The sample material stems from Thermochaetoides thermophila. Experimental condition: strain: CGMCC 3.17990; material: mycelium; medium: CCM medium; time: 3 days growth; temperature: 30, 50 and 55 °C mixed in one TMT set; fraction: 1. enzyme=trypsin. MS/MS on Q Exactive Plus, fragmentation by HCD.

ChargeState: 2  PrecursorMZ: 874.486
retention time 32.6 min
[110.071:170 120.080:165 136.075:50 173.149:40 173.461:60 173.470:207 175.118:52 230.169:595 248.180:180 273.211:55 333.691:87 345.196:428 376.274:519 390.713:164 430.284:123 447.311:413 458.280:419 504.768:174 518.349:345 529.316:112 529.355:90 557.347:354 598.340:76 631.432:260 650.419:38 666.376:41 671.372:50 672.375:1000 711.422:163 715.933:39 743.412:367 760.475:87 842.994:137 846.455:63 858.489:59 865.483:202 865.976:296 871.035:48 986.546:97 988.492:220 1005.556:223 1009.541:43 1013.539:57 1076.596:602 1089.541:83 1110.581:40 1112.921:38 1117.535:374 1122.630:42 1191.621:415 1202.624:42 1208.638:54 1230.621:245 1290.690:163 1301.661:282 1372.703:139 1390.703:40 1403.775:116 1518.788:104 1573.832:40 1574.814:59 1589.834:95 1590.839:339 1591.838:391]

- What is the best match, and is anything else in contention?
  (tmt)-DLVDAMNELAAK(tmt)
Conf.: 99%
Close rivals: none in contention

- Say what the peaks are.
  230.169 is whole tag, 345.196 is b1, 376.274 is y1, 430.284 is a2, 447.311 is y2, 458.280 is b2, 518.349 is y3, 529.355 is a3, 557.347 is b3, 631.432 is y4, 672.375 is b4, 743.412 is b5, 760.475 is y5, 865.483 is precursor-H2O^2, 865.976 is precursor-NH3^2, 988.492 is b7, 1005.556 is y7, 1076.596 is y8, 1089.541 is a8, 1117.535 is b8, 1191.621 is y9, 1202.624 is a9, 1230.621 is b9, 1290.690 is y10, 1301.661 is b10, 1372.703 is b11, 1403.775 is y11

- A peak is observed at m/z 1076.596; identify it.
  The m/z 1076.596 peak is y8, meaning the last 8 residues (AMNELAAK), charge 1+.

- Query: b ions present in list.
  b1, b2, b3, b4, b5, b7, b8, b9, b10 and b11.

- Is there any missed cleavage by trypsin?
  The peptide contains none.

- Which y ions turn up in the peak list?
  y1, y2, y3, y4, y5, y7, y8, y9, y10 and y11.